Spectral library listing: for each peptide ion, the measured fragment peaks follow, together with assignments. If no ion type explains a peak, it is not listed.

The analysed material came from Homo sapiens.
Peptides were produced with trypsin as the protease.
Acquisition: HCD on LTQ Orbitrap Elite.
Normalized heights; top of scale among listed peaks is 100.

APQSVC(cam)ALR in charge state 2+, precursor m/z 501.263
  141.102; 26 a2
  158.092; 7 y1-NH3
  169.097; 18 b2
  175.119; 36 y1
  198.124; 8 internal PQ-CO
  216.097; 6 internal QS
  226.119; 22 internal PQ
  313.148; 7 internal PQS
  359.239; 8 y3
  408.214; 15 y7-H2O++
  456.738; 9 y8-H2O++
  457.234; 26 y8-NH3++
  465.744; 52 y8++
  519.270; 35 y4
  618.337; 21 y5
  705.371; 100 y6
  816.403; 22 y7-NH3
  833.428; 73 y7
  930.482; 7 y8
Estimated probability: 0.99

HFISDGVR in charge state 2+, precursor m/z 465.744
  120.081; 17 Imm-F
  158.092; 12 y1-NH3
  175.119; 53 y1
  257.139; 66 a2
  285.133; 55 b2
  331.208; 64 y3
  380.207; 15 b3-H2O
  533.269; 31 y5
  646.351; 100 y6
  793.417; 98 y7
Estimated probability: 0.99

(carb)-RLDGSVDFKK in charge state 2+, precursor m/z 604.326
  120.081; 19 Imm-F
  129.102; 100 y1-H2O
  130.086; 14 y1-NH3
  147.112; 21 y1
  200.114; 3 b1
  257.198; 3 y2-H2O
  275.208; 13 y2
  276.171; 13 internal FK
  411.197; 3 b3-NH3
  422.276; 20 y3
  428.224; 12 b3
  537.306; 2 y4
  572.279; 7 b5
  595.320; 4 parent-H2O++
  595.813; 26 parent-NH3++
  643.349; 6 a6
  671.346; 10 b6
  769.346; 26 b7-NH3
  780.424; 6 y7
  786.373; 92 b7
  905.445; 4 a8
  916.415; 9 b8-NH3
  933.441; 28 b8
  1044.511; 8 b9-NH3
  1061.537; 11 b9
Estimated probability: 0.85